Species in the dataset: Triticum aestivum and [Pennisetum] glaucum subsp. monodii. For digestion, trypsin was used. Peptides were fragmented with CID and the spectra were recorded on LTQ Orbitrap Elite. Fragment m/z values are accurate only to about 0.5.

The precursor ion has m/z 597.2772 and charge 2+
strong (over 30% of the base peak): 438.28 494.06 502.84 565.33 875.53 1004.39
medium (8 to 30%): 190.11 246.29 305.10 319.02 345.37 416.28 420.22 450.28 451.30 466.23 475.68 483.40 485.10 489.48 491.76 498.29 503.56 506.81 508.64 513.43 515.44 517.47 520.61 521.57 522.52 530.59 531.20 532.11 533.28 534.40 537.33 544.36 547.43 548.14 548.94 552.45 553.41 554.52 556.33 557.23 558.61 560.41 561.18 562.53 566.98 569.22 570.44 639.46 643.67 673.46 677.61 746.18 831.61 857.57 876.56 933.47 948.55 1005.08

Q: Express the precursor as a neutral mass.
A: Taking the proton mass 1.00728 off the m/z and then multiplying by 2 gives 1192.540 Da.

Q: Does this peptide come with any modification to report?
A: Yes. Present: acetylation on the N-terminus and oxidation on M1.

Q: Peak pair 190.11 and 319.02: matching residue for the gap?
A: Observed difference: 128.91. Matching residue: glutamate (E). Residue mass: 129.04.

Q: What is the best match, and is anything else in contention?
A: (ac)-M(ox)EPTSSSAVAR
Probability correct: 99%

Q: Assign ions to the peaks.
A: 190.11: b1, 246.29: y2, 319.02: b2, 345.37: y3, 416.28: y4 or b3, 438.28: y9++, 494.06: y10-H2O++, 502.84: y10++, 503.56: y5, 677.61: y7, 875.53: y9, 876.56: y9 13C, 948.55: b9, 1004.39: y10

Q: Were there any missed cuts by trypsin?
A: None were missed.